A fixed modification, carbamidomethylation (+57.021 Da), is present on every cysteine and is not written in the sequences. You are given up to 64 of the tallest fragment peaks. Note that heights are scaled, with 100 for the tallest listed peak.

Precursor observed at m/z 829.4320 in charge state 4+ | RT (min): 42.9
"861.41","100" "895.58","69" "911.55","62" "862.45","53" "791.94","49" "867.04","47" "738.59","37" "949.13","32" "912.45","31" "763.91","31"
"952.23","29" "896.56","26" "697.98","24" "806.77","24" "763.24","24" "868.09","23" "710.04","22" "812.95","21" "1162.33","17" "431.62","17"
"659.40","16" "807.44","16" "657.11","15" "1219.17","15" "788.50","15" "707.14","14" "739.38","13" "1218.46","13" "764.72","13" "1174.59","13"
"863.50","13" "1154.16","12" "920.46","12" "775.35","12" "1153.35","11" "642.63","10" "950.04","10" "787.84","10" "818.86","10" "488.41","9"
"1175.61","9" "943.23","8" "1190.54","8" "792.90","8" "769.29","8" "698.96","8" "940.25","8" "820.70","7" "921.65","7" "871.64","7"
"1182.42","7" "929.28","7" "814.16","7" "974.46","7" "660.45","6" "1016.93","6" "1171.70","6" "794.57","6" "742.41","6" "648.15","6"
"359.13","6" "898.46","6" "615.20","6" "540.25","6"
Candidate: VSESAANPDVVITEIGGTVGDIESLPYLEAIR
P(correct): 99%
Modifications: none
Explained intensity: 52%
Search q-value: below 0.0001
Protein match: CTP synthase (pyrG, A0AAC9QYV7)
Residues: 130-161
Protein's organism: Eubacterium limosum
Measured neutral mass: 3313.699 Da
Annotation: y7 at 861.41; y17 2+ at 895.58; b19-H2O 2+ at 911.55; y7 isotope at 862.45; b16 2+ at 791.94; y16 2+ at 867.04; y13 2+ at 738.59; b20 2+ at 949.13; y18 2+ at 952.23; y12 2+ at 710.04; b24-H2O 2+ at 1162.33; b7 at 659.40; b19 2+ at 920.46; y4 at 488.41; y10 at 1190.54; b17 2+ at 820.70; b12 at 1182.42; y8 at 974.46; b7 isotope at 660.45; y19 2+ at 1016.93; y3 at 359.13

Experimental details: Origin (species): Eubacterium limosum. Sample conditions: strain: ATCC 8486; genome: CP019962.1; material: cells; treatment: gamma-butyrobetaine as growth substrate; dose: 50 mM; medium: defined anaerobic low salt medium. The peptides result from digestion with trypsin. Measured on Orbitrap Fusion. Fragments were measured at unit resolution, so match them within 0.5 m/z.